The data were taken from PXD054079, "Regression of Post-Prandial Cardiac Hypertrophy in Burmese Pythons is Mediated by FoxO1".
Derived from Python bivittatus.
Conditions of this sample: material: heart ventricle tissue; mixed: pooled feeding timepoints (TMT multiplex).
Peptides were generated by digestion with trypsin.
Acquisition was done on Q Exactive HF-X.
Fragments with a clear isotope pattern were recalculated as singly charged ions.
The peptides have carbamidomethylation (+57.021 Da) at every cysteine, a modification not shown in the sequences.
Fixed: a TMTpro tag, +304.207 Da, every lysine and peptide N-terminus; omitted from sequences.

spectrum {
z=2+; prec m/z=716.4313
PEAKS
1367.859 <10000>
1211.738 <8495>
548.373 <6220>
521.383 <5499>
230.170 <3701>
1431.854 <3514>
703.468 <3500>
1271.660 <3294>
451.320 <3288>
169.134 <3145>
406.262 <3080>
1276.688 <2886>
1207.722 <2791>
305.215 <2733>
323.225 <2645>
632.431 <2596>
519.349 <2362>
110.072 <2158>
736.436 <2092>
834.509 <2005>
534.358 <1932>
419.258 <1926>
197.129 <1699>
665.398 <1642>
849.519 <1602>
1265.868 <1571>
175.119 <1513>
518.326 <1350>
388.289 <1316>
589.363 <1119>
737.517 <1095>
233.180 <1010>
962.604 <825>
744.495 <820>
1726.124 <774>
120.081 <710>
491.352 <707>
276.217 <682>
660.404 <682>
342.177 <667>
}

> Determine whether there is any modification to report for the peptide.
Yes. To report: oxidation on M6.

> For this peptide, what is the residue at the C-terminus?
K, that is, lysine.

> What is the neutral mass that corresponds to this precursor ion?
Multiplying (m/z − 1.00728) by 2 gives a neutral mass of 1430.848 Da.

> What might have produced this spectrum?
1. TILAMM(ox)K (90%)
2. TILAM(ox)MK (5%)
The site of the modification is ambiguous.

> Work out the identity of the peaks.
451.320 is y1 | 406.262 is b1 | 519.349 is b2 | 632.431 is b3 | 703.468 is b4 | 834.509 is b5 | 534.358 is y2-CH4SO | 665.398 is y3-CH4SO | 736.436 is y4-CH4SO | 849.519 is y5-CH4SO | 962.604 is y6-CH4SO | 491.352 is a2 | 1431.854 is prec | 305.215 is intact tag

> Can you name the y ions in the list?
y1.

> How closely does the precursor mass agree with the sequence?
theoretical_mz=716.4316; error=-0.4 ppm.

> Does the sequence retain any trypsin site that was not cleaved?
Missed cleavages: none.